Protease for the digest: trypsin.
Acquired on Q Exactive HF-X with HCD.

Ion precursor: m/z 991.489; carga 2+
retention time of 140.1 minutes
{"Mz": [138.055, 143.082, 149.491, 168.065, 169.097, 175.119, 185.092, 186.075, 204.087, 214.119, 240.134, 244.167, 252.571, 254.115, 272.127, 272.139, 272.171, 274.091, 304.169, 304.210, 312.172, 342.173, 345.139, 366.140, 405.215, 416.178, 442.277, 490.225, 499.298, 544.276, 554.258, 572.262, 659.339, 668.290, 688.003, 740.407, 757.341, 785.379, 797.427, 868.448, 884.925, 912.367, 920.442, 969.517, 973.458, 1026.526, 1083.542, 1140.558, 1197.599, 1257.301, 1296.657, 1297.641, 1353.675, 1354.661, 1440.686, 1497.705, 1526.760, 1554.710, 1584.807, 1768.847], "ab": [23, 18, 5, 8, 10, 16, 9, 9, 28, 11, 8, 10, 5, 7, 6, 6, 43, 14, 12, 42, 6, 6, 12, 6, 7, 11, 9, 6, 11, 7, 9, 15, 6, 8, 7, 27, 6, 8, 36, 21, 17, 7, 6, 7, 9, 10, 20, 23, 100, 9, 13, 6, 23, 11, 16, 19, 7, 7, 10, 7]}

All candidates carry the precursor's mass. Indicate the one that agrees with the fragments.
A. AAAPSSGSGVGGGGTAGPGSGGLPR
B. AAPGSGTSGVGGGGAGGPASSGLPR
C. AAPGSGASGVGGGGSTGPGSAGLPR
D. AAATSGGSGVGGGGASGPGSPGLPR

Choice A (AAAPSSGSGVGGGGTAGPGSGGLPR).

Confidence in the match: 0.99
Explained peaks: {"b2": 143.082, "AP internal": 169.097, "y1": 175.119, "PS internal": 185.092, "b3": 214.119, "AAP internal": 240.134, "y2": 272.171, "PSSGS internal": 416.178, "y4": 442.277, "y5": 499.298, "b9-H2O": 668.290, "y8": 740.407, "b10": 785.379, "y9": 797.427, "y10": 868.448, "y22²⁺": 884.925, "y23²⁺": 920.442, "y11": 969.517, "y12": 1026.526, "y13": 1083.542, "y14": 1140.558, "y15": 1197.599, "y16": 1296.657, "y17": 1353.675, "y22": 1768.847}